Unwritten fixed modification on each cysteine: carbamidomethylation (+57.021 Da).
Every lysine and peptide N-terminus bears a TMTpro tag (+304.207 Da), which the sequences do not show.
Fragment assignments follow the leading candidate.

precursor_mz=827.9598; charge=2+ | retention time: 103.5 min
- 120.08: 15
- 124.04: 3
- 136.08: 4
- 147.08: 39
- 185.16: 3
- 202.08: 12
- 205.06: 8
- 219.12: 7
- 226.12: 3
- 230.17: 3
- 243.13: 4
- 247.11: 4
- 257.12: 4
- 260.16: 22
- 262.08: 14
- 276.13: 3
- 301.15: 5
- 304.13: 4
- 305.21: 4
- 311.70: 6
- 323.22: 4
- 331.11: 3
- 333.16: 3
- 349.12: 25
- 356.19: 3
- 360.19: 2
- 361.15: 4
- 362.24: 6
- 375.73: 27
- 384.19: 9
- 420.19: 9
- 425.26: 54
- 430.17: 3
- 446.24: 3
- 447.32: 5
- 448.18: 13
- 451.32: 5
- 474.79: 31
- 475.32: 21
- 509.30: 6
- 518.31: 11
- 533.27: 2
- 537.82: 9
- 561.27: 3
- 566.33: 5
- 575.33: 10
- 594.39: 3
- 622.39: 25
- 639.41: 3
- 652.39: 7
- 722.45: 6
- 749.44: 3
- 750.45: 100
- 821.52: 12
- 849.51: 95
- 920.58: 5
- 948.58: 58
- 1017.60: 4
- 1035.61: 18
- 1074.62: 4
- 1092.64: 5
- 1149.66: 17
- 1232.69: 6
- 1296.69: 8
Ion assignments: 120.08: imm. F, 147.08: y1, 202.08: int(SGG), 205.06: int(GM(ox)), 219.12: int(M(ox)V-CO), 243.13: y2-NH3, 247.11: int(M(ox)V), 260.16: y2, 262.08: int(GGM(ox)), 276.13: int(FQ), 301.15: int(VSGG), 304.13: int(GM(ox)V), 305.21: whole tag, 349.12: int(SGGM(ox)), 360.19: int(M(ox)VL), 361.15: int(GGM(ox)V), 362.24: b1, 447.32: a2, 475.32: b2, 594.39: a3, 622.39: b3, 722.45: a4, 750.45: b4, 821.52: a5, 849.51: b5, 920.58: a6, 948.58: b6, 1017.60: b7-H2O, 1035.61: b7, 1074.62: b8-H2O, 1092.64: b8, 1149.66: b9, 1232.69: b10-CH4SO, 1296.69: b10
What it could be:
1. GLFQVVSGGM(ox)VLQ | very strong, 99%
Share of listed intensity explained: 69%
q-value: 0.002
Species: Homo sapiens
Order taken from the database: none

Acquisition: Organism(s): Homo sapiens. Cleavage enzyme: trypsin. Run on Orbitrap Exploris 480, fragmented with HCD.